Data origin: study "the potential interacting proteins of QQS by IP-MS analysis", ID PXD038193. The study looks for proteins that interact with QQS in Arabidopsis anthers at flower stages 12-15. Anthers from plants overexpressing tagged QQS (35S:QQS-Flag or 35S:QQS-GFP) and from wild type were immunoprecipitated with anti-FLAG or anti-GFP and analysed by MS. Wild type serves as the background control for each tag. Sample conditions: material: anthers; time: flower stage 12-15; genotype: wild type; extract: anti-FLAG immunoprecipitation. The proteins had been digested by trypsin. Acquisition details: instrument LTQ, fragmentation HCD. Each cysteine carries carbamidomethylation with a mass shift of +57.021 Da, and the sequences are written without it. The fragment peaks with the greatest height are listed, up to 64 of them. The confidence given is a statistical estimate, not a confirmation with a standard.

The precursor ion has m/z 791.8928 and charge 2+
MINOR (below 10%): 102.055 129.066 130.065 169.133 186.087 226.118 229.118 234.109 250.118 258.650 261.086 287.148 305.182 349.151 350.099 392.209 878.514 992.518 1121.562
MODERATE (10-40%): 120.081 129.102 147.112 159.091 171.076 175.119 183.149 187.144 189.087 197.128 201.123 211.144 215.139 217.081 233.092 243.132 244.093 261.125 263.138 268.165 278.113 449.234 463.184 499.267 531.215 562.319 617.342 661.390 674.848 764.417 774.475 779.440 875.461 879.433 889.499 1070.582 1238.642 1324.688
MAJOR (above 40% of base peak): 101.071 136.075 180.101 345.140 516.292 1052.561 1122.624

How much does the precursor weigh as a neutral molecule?
Mass (neutral) 1581.771 Da, computed as (m/z − 1.00728) × 2.

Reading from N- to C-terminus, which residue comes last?
Lysine, i.e. K.

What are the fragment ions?
y1 +K at 147.112, y3 +SA at 305.182, y5 +GS at 449.234, y6 +L at 562.319, y7 +V at 661.390, y8 +L at 774.475, y9 +D at 889.499, y10 +Y at 1052.561, y11 +W at 1238.642, b2 +TD at 217.081, b3 +Q at 345.140, b4 +W at 531.215, y1-H2O at 129.102, y2-NH3 at 201.123, y12-H2O 2+ at 674.848, a2 at 189.087, immonium Q at 101.071, immonium Y at 136.075, immonium W at 159.091

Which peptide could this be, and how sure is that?
#1 TDQWYDLVLGSSAK (confidence 0.99)

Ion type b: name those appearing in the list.
b2, b3 and b4.

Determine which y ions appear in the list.
y1, y3, y5, y6, y7, y8, y9, y10 and y11.

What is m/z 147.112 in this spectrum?
Ion y1 is the peak at m/z 147.112: the last residue (K), charge 1+.